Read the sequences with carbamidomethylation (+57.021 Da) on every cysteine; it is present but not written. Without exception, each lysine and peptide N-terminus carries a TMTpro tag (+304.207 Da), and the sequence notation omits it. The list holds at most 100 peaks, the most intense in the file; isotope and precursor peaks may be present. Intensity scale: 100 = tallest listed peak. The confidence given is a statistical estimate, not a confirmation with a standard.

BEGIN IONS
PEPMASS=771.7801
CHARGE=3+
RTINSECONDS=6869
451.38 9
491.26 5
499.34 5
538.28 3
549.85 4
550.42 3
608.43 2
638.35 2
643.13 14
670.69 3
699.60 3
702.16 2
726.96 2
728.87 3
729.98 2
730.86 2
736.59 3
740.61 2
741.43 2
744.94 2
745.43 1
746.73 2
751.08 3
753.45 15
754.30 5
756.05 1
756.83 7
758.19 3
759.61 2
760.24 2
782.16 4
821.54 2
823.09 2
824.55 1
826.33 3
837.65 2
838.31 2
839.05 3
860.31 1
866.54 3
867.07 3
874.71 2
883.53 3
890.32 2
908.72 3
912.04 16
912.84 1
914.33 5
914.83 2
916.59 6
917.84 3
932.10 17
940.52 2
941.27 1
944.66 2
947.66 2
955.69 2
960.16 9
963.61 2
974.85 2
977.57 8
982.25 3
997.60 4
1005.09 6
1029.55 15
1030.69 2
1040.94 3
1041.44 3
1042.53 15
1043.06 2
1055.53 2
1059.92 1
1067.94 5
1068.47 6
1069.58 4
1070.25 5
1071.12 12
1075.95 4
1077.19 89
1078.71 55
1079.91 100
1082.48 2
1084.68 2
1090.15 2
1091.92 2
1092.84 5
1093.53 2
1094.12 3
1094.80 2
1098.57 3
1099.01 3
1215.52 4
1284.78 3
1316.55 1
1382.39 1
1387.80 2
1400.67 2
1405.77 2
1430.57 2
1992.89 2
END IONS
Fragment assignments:
y1 451.38
b1 491.26
y3++ 499.34
y5++ 643.13
y6++ 699.60
b3 753.45
b3 iso1 754.30
y2 883.53
y9++ 912.04
b4 916.59
b9++ 932.10
y3 997.60
b5 1029.55
b5 iso1 1030.69
b6 1215.52
y5 1284.78
Peptide: WFDYLWTNKK, near certain, 99%
Molecular formula: C94[13C]21H168N18[15N]6O25
Precursor mass error: +2.0 ppm
Explained intensity: 21%
Bond coverage: 8 of 9
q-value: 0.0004
Precursor neutral mass: 2312.318 Da
Residues whose order the peaks leave open: F2-D3

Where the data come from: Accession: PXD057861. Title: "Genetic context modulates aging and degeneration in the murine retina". The sample analysed here came from Mus musculus. For digestion, trypsin was used. For these measurements the instrument was Orbitrap Eclipse and fragmentation was done by CID. The fragment scans are low resolution (about ±0.5 m/z).